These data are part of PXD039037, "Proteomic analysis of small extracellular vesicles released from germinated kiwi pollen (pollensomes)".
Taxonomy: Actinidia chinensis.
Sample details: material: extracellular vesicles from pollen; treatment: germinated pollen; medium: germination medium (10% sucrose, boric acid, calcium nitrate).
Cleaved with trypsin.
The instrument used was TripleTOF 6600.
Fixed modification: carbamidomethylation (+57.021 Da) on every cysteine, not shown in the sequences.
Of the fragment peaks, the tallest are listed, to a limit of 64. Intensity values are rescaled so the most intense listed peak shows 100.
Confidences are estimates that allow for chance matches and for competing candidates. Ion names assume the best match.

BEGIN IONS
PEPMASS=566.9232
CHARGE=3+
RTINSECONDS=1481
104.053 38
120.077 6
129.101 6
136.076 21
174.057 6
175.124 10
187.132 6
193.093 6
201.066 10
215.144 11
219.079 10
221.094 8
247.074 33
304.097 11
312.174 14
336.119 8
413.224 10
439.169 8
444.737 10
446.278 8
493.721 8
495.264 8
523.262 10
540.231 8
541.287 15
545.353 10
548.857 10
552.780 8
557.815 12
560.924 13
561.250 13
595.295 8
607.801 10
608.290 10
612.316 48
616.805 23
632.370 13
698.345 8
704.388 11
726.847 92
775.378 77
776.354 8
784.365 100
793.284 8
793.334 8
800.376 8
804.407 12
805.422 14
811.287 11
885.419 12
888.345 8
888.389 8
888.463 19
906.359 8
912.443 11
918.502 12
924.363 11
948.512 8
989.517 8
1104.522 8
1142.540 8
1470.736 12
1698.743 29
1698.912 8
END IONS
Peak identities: 784.365: y13++ | 726.847: y12++ | 775.378: y6+ | 612.316: y5+ | 104.053: imm M | 247.074: b2+ | 1698.743: p+ | 616.805: y10++ | 136.076: imm Y | 888.463: y7+ | 541.287: y4+ | 312.174: y2+ | 560.924: p-H2O+++ | 561.250: p-NH3+++ | 304.097: b3+ | 811.287: b7+ | 924.363: b8+ | 608.290: y10-NH3++ | 219.079: a2+ | 413.224: y3+ | 444.737: y7++ | 607.801: y10-H2O++ | 1104.522: y9+ | 221.094: internal-GY | 336.119: internal-DGY | 495.264: y8++ | 552.780: y9++ | 595.295: y5-NH3+ | 698.345: y11++ | 793.284: b7-H2O+ | 906.359: b8-H2O+ | 989.517: y8+
Proposed sequence: MDGYQDTLYAQTHR [secure, 99%]
Modified residues: none | Calculated monoisotopic mass: 1697.7468 Da | Error: +0.6 ppm | Explained intensity: 71% | Bond coverage: 12 of 13 | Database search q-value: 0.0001 | Stretches of unproven order: H13-R14